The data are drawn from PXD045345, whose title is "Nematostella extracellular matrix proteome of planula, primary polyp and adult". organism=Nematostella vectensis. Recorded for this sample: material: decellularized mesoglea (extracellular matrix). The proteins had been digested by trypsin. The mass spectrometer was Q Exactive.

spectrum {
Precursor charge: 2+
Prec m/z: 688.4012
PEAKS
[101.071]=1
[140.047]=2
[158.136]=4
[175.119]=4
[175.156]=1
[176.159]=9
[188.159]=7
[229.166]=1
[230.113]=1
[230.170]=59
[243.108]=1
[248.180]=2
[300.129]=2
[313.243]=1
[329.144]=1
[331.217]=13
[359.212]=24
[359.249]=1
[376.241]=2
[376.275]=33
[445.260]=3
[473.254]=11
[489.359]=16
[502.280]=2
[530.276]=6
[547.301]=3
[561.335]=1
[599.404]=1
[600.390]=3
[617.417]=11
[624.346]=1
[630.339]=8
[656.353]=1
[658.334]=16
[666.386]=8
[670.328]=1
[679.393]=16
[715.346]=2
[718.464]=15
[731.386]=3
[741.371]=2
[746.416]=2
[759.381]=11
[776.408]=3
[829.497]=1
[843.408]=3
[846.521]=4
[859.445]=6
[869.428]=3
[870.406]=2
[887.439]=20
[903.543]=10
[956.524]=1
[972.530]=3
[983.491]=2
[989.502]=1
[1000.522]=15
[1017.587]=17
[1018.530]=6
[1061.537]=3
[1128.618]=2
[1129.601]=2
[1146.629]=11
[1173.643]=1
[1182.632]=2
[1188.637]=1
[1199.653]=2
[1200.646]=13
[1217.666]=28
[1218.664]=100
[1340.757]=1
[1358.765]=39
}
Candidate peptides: {"[TMT6plex]-ENGQTQLK[TMT6plex]": "99%"}
PTMs: a TMT 6/10/11-plex tag on the N-terminus and a TMT 6/10/11-plex tag on K8; Calculated monoisotopic mass: 1374.7873 Da; Explained intensity: 55%; Source protein: Proteasome subunit alpha type-4 (NEMVEDRAFT_v1g148426, A7T700); Protein positions: 115-122; Species: Nematostella vectensis; Observed mass: 1374.788 Da
Fragment annotation: imm(Q) (101.07), int QT (230.11), cleaved tag (230.17), int NGQ (300.13), a1 (331.22), b1 (359.21), y1-NH3 (359.25), y1 (376.28), a2 (445.26), b2 (473.25), y2 (489.36), a3 (502.28), b3 (530.28), y3-H2O (599.40), y3-NH3 (600.39), y3 (617.42), a4 (630.34), b4 (658.33), prec-H2O++ (679.39), y4 (718.46), a5 (731.39), b5-H2O (741.37), b5 (759.38), y5-NH3 (829.50), y5 (846.52), a6 (859.45), b6-H2O (869.43), b6-NH3 (870.41), b6 (887.44), y6 (903.54), a7 (972.53), b7-NH3 (983.49), b7 (1000.52), y7 (1017.59)